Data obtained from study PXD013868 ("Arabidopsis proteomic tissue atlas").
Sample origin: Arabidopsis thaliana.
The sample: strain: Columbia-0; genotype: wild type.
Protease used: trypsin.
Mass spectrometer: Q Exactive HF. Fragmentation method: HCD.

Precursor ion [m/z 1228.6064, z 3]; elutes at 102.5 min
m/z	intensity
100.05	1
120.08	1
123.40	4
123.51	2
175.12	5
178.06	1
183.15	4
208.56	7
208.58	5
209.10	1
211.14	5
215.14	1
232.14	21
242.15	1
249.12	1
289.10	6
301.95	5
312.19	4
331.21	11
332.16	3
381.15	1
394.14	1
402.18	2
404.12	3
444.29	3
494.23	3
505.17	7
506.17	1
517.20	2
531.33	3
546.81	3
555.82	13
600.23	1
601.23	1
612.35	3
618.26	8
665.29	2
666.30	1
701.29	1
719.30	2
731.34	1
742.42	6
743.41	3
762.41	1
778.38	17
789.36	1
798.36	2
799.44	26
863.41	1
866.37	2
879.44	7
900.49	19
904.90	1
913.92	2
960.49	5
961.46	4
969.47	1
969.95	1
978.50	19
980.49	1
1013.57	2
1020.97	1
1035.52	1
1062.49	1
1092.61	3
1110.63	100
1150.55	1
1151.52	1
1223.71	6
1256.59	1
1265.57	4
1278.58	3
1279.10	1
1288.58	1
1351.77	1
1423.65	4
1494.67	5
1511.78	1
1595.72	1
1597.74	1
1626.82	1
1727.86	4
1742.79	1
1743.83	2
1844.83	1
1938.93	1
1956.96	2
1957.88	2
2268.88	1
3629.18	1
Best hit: HAGDLGNITVGDDGTATFTITDC[Carbamidomethyl]QIPLTGPNSIVGR
Confidence: 99%
Mods: carbamidomethylation on C23
Chemical formula: C156H251N45O56S
Bonds covered: 29 of 35
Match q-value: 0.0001
Fragment ions: 120.08 = immonium F, 175.12 = y1, 183.15 = int(IP-CO), 209.10 = b2, 211.14 = int(IP), 215.14 = int(IT), 232.14 = y2, 242.15 = int(QI), 249.12 = int(TF), 289.10 = int(C[Carbamidomethyl]Q), 312.19 = int(PLT), 331.21 = y3, 381.15 = b4, 402.18 = int(C[Carbamidomethyl]QI), 404.12 = int(DC[Carbamidomethyl]Q), 444.29 = y4, 494.23 = b5, 505.17 = int(TDC[Carbamidomethyl]Q), 531.33 = y5, 546.81 = y11-H2O++, 555.82 = y11++, 612.35 = y12++, 665.29 = b7, 742.42 = y7, 778.38 = b8, 789.36 = b17-H2O++, 798.36 = b17++, 799.44 = y8, 879.44 = b9, 900.49 = y9, 913.92 = b19-NH3++, 960.49 = b10-H2O, 961.46 = b10-NH3, 969.95 = b20-H2O++, 978.50 = b10, 1013.57 = y10, 1020.97 = b21-NH3++, 1035.52 = b11, 1092.61 = y11-H2O, 1110.63 = y11, 1150.55 = b12, 1223.71 = y12, 1265.57 = b13, 1278.58 = b25-H2O++, 1279.10 = b25-NH3++, 1351.77 = y13, 1423.65 = b15, 1494.67 = b16, 1511.78 = y14, 1595.72 = b17, 1626.82 = y15, 1727.86 = y16, 1742.79 = b18, 1938.93 = b20-H2O, 1956.96 = b20